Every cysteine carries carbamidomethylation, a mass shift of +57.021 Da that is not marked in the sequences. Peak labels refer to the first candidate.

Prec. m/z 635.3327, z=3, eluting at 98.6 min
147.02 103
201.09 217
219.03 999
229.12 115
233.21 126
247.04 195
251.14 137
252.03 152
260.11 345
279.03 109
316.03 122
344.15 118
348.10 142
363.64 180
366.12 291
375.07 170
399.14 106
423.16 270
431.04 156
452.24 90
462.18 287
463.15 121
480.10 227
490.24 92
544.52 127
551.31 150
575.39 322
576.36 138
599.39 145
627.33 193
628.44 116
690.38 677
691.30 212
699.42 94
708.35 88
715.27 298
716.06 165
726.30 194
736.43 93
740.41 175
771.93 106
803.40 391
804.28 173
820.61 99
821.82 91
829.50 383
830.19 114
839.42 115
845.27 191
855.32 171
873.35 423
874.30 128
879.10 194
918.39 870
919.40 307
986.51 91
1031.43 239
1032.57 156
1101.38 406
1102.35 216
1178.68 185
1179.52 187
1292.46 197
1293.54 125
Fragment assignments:
147.02,y1
219.03,a2
247.04,b2
260.11,y2
344.15,b3-H2O
363.64,b6²⁺
375.07,y3
462.18,y4
463.15,y4 iso1
551.31,b9²⁺
575.39,y5
576.36,y5 iso1
690.38,y6
691.30,y6 iso1
708.35,b6-H2O
715.27,y12²⁺
726.30,b6
771.93,y13²⁺
803.40,y7
804.28,y7 iso1
829.50,y14²⁺
855.32,b7-H2O
873.35,b7
874.30,b7 iso1
879.10,y15²⁺
918.39,y8
919.40,y8 iso1
986.51,b8
1031.43,y9
1032.57,y9 iso1
1101.38,b9
1102.35,b9 iso1
1178.68,y10
1292.46,y11
1293.54,y11 iso1
Best candidate: FVDIHNFIDIDISDLK
ID confidence: 0.99
PTMs: none; Theoretical neutral mass: 1902.9727 Da; Bond coverage: 15 of 15; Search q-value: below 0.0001; Organism: Filifactor alocis; Observed mass: 1902.976 Da

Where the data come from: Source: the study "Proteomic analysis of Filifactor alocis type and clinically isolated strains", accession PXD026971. The sample analysed here came from Filifactor alocis. Sample details: material: cells; medium: fastidious anaerobe agar; time: 3 days; extract: tryptic digest (PreOmics iST). Digestion: trypsin. Note that the data were acquired on Orbitrap Fusion with HCD fragmentation. Expect fragment mass errors of up to 0.5 m/z.